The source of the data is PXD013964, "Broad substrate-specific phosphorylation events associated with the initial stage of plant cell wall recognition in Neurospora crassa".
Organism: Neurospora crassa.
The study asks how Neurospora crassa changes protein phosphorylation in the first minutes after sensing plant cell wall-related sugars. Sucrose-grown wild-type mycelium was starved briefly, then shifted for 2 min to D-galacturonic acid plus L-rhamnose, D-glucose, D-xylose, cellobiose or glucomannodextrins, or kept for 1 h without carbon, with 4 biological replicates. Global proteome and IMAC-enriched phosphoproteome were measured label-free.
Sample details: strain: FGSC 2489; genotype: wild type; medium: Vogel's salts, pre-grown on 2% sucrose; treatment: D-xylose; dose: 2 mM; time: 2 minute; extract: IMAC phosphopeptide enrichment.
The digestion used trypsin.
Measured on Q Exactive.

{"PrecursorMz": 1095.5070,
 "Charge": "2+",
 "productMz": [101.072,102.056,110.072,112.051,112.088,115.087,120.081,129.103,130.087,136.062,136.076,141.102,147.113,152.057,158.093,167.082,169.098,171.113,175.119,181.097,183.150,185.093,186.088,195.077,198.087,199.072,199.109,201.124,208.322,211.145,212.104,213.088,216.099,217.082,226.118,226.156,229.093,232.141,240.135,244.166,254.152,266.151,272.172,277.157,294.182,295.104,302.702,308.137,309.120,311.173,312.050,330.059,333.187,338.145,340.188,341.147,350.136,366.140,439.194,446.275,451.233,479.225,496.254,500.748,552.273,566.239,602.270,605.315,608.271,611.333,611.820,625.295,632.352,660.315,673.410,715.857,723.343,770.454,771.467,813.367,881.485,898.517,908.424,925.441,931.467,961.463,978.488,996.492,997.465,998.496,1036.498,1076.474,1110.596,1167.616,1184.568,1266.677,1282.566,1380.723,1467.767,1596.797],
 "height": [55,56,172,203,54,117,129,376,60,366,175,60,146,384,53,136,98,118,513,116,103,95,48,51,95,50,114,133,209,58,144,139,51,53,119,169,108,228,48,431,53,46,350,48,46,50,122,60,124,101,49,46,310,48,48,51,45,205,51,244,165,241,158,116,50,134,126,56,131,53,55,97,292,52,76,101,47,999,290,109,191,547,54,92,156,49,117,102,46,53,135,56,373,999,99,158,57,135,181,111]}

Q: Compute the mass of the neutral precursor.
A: Applying (m/z − 1.00728) × 2 yields 2188.999 Da.

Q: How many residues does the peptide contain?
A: 22 amino acid residues.

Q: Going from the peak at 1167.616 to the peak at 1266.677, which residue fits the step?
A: Peak-to-peak difference 99.061; matches valine (V), residue mass 99.068.

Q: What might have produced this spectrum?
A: {"ANGT[Phospho]GLESNVGPDQPGGIITGR": "90%"}

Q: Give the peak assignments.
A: 175.119 y1, 232.141 y2, 333.187 y3, 446.275 y4, 673.410 y7, 770.454 y8, 898.517 y9, 1110.596 y11, 1167.616 y12, 1266.677 y13, 1380.723 y14, 1467.767 y15, 1596.797 y16, 186.088 b2, 881.485 y9-NH3, 496.254 b6-H3PO4, 625.295 b7-H3PO4, 925.441 b10-H3PO4, 158.093 a2, 212.104 PGG internal, 254.152 VGP internal, 341.147 PDQ internal, 101.072 Imm-Q, 102.056 Imm-E, 112.088 Imm-R-NH3

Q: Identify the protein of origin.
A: PAP2 domain-containing protein (NCU02755, Q7SCX9), residues 458 to 479.

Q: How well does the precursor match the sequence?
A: The m/z calculates to 1095.5130, so the error is -5.5 ppm.